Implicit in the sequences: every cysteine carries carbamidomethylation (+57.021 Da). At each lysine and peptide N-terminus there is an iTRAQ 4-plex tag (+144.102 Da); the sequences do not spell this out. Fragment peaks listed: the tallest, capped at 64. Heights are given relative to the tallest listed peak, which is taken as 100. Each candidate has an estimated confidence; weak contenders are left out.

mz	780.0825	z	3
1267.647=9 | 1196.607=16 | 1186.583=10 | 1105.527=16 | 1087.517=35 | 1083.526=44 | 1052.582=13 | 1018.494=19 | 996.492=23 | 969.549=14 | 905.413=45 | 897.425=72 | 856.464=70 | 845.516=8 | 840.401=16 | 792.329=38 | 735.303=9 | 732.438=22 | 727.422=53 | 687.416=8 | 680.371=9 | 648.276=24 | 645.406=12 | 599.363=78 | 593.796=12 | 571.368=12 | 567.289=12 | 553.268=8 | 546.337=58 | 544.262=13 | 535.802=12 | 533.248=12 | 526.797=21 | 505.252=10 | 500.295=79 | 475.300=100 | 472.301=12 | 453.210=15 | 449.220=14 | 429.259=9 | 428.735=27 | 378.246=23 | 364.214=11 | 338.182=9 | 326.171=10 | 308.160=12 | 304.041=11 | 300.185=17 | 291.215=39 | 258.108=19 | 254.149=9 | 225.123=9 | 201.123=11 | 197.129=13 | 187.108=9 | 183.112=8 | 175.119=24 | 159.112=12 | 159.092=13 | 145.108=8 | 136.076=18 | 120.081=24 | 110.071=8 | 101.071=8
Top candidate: GLGGAVQELTALSVGCIQTYR isolated at M+1 (90%)
Theoretical neutral mass: 2336.2280 Da; Bond coverage: 16 of 20
Annotation: [(101.071, "immonium Q"), (136.076, "immonium Y"), (145.108, "intact tag"), (159.112, "internal SV-CO"), (175.119, "y1"), (183.112, "internal LS-H2O"), (187.108, "internal SV"), (201.123, "internal LS"), (258.108, "internal QE"), (338.182, "y2"), (429.259, "b4"), (449.220, "y7^2+"), (472.301, "a5"), (500.295, "b5"), (567.289, "y4"), (571.368, "a6"), (599.363, "b6"), (680.371, "y5"), (727.422, "b7"), (840.401, "y6"), (856.464, "b8"), (897.425, "y7"), (969.549, "b9"), (996.492, "y8"), (1052.582, "b10-H2O"), (1083.526, "y9"), (1196.607, "y10"), (1267.647, "y11")]

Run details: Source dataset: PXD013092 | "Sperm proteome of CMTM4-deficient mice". The analysed material came from Mus musculus. Sample conditions: material: sperm; itraq mix: Cmtm4 knockout and wild type. The peptides result from digestion with trypsin. Mass spectrometer used: Q Exactive.